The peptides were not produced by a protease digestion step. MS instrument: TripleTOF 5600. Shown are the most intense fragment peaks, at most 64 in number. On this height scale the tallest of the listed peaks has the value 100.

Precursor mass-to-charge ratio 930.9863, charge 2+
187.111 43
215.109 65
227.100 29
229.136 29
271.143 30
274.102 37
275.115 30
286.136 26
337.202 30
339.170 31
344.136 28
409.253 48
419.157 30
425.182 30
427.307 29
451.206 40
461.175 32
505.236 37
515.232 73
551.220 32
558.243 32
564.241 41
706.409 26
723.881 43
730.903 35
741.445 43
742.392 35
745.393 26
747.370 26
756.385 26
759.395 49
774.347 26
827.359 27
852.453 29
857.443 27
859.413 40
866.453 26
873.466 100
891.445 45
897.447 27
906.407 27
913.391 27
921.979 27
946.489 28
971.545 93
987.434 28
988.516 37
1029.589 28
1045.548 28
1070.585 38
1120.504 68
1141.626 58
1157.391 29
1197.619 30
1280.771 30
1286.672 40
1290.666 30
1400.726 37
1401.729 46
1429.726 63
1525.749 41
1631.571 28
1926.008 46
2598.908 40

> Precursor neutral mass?
1859.958 Da = 2 × (m/z − 1.00728).

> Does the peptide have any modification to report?
The answer is no.

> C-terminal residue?
The residue is glutamate (E).

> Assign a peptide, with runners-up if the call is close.
DVGEYRAVTELGRPVAE
Match probability: 0.99

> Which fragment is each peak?
873.466: y16++, 971.545: y9, 1120.504: b10, 215.109: b2, 1429.726: b13-NH3, 1141.626: y11, 187.111: a2, 741.445: y7, 723.881: b13++, 564.241: b5, 1525.749: b14-H2O, 1070.585: y10, 730.903: y13++, 1290.666: b12, 852.453: y8-H2O, 921.979: precursor-H2O++, 857.443: b16++, 774.347: b7-NH3